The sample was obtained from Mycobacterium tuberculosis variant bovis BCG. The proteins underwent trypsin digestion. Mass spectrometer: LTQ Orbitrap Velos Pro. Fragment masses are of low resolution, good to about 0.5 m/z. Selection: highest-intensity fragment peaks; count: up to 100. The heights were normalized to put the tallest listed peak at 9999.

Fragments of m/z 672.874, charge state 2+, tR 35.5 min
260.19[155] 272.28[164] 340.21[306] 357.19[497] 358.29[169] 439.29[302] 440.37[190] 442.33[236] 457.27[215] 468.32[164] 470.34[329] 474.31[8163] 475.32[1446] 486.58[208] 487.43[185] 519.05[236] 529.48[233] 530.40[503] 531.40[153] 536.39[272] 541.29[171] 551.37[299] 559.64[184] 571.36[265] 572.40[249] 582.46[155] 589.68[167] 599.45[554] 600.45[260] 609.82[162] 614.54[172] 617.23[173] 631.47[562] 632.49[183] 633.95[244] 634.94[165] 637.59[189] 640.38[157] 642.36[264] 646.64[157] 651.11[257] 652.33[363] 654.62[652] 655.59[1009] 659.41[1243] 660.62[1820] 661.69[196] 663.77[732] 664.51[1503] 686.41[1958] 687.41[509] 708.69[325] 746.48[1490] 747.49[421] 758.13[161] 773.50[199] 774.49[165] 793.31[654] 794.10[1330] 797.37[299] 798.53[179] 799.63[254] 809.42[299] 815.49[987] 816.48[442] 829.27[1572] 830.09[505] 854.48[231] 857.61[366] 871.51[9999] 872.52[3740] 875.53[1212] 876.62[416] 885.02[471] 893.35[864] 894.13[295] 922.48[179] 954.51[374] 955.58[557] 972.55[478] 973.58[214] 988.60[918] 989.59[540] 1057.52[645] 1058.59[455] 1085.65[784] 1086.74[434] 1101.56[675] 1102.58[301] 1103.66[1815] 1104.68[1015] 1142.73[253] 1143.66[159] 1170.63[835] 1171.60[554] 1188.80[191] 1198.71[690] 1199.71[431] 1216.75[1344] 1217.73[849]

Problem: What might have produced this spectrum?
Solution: LLFREPDWLR [secure]

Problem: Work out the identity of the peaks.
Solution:
y3+: 474.31
y5+: 686.41
y6+: 815.49
b4+: 530.40
b5+: 659.41
b7+: 871.51
b8+: 1057.52
b9+: 1170.63
y3-NH3+: 457.27
y4-H2O+: 571.36
y6-H2O+: 797.37
y7-NH3+: 954.51
y8-NH3+: 1101.56
b5-NH3+: 642.36
b7-NH3+: 854.48
a5+: 631.47
y3+ iso1: 475.32
b4+ iso1: 531.40
y5+ iso1: 687.41
y6-H2O+ iso1: 798.53
y6+ iso1: 816.48
b7+ iso1: 872.52
b8+ iso1: 1058.59
y8-NH3+ iso1: 1102.58
b9+ iso1: 1171.60

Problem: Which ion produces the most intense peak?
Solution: The ion at m/z 871.51 is b7+, corresponding to the first 7 residues (LLFREPD), charge 1+.

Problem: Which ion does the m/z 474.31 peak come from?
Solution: For m/z 474.31, the assignment is y3+: the last 3 residues (WLR), charge 1+.

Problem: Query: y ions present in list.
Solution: y3, y5 and y6.

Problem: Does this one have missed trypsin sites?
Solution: The missed-cleavage count is 1, with no cut after R4.